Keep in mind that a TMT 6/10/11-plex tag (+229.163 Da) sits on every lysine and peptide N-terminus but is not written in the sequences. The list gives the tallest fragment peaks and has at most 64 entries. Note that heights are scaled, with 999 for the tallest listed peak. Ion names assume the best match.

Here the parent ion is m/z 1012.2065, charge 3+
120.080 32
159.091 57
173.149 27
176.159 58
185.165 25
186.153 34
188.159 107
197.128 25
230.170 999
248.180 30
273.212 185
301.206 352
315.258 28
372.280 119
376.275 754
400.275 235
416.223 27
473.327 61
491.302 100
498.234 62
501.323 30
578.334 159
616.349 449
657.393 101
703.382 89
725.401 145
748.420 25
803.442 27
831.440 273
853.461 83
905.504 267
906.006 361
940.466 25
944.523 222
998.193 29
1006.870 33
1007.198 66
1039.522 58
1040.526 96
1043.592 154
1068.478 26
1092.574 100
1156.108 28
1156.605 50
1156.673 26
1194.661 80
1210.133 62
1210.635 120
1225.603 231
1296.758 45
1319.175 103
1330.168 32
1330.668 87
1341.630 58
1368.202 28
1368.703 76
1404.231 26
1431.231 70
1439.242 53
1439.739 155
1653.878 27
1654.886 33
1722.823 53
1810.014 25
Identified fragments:
| m/z | ion |
|---|---|
| 376.275 | y1 |
| 491.302 | y2 |
| 578.334 | y3 |
| 725.401 | y4 |
| 853.461 | y5 |
| 1039.522 | y7 |
| 1225.603 | y8 |
| 1722.823 | y12 |
| 1210.133 | y18^2 |
| 301.206 | b1 |
| 400.275 | b2 |
| 501.323 | b3 |
| 616.349 | b4 |
| 703.382 | b5 |
| 831.440 | b6 |
| 944.523 | b7 |
| 1043.592 | b8 |
| 1156.673 | b9 |
| 1810.014 | b14 |
| 905.504 | b14^2 |
| 1330.168 | b21^2 |
| 273.212 | a1 |
| 372.280 | a2 |
| 473.327 | a3 |
| 803.442 | a6 |
| 197.128 | PV internal |
| 498.234 | PVWD internal |
| 120.080 | F immonium |
| 159.091 | W immonium |
| 230.170 | cleaved tag |
| 906.006 | b14^2 M+1 |
| 1210.635 | y18^2 M+1 |
| 1330.668 | b21^2 M+1 |
Best candidate: AVTDSQLVLRPVWDWGEQFSDK (secure)
Formula: C133[13C]8H214N32[15N]2O40; Calculated mass: 3033.5966 Da; Bond coverage: 17 of 21; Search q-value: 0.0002; Residues the ladder does not order: P11-D14, G16-E17

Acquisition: Sample source (organism): Drosophila melanogaster. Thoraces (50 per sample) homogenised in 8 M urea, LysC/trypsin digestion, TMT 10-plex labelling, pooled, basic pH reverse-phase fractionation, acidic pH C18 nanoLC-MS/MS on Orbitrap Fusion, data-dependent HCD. Conditions of this sample: run type: fraction series; strain: w1118; material: thorax (skeletal muscle), male; mixed conditions: age 1 week and 8 weeks; fraction: 1. For digestion, trypsin was used. Acquisition: HCD on Orbitrap Fusion.